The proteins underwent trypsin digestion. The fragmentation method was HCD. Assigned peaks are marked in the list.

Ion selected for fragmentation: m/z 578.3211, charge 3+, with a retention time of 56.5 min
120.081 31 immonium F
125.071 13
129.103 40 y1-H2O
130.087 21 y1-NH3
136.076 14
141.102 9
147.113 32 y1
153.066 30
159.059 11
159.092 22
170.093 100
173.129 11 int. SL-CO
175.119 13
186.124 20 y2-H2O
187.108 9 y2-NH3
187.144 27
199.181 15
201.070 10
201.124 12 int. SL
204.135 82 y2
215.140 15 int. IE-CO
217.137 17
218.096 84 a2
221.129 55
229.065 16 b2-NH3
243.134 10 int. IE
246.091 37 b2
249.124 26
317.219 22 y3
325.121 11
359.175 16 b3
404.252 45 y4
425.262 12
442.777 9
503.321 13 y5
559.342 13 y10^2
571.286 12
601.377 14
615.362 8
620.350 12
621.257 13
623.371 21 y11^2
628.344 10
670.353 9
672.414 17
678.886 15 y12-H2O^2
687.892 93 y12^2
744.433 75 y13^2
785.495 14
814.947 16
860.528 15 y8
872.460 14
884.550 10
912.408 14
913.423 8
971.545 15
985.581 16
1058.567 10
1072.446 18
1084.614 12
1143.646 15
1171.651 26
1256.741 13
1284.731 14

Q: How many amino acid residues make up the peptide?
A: Residues: 15.

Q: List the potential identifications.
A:
* NMIEQTRPFLVSLGK (firm)

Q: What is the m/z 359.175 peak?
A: The m/z 359.175 peak is b3, meaning the first 3 residues (NMI), charge 1+.

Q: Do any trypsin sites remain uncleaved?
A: None were missed.

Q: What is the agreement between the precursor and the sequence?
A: Against the calculated m/z of 578.3187, the error is +4.2 ppm.

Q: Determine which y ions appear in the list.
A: y1, y2, y3, y4, y5, y8, y10, y11, y12 and y13.